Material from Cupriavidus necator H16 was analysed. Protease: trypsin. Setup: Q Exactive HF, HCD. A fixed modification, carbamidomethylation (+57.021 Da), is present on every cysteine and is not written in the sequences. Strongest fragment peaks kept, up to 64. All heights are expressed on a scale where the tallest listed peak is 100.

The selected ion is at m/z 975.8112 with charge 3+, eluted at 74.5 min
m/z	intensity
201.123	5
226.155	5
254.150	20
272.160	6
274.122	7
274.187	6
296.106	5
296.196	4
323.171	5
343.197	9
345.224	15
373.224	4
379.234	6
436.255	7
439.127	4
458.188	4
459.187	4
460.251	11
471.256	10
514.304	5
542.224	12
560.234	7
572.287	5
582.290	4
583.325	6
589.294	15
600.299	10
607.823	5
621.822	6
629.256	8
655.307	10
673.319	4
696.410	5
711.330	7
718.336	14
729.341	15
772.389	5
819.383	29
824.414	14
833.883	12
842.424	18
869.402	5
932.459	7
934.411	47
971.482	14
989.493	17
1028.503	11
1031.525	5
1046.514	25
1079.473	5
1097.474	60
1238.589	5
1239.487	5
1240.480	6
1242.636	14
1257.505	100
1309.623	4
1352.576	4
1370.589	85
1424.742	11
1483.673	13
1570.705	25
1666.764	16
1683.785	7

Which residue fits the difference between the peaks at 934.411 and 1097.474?
Gap of 163.063 observed, consistent with residue mass 163.063 for tyrosine (Y).

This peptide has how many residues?
26 residues in total.

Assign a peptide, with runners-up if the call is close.
ATVAQEEIFGPVLSIICYDTEEDAVR
Estimated confidence: 0.99
Alternative assignments: none close

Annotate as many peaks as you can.
201.123 TV internal, 254.150 b3-H2O, 272.160 b3, 274.122 IC internal, 274.187 y2, 343.197 b4, 345.224 y3, 439.127 CYD internal, 458.188 AQEE internal, 460.251 y4, 471.256 b5, 582.290 b6-H2O, 589.294 y5, 600.299 b6, 629.256 y10^2+, 711.330 b7-H2O, 718.336 y6, 729.341 b7, 819.383 y7, 824.414 b8-H2O, 833.883 y14-NH3^2+, 842.424 b8, 934.411 y8, 971.482 b9-H2O, 989.493 b9, 1028.503 b10-H2O, 1046.514 b10, 1079.473 y9-H2O, 1097.474 y9, 1239.487 y10-H2O, 1240.480 y10-NH3, 1242.636 b12, 1257.505 y10, 1352.576 y11-H2O, 1370.589 y11, 1424.742 b14-H2O, 1483.673 y12, 1570.705 y13, 1666.764 y14-NH3, 1683.785 y14

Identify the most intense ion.
At m/z 1257.505: y10, corresponding to the last 10 residues (CYDTEEDAVR), charge 1+.

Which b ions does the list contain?
b3, b4, b5, b6, b7, b8, b9, b10 and b12.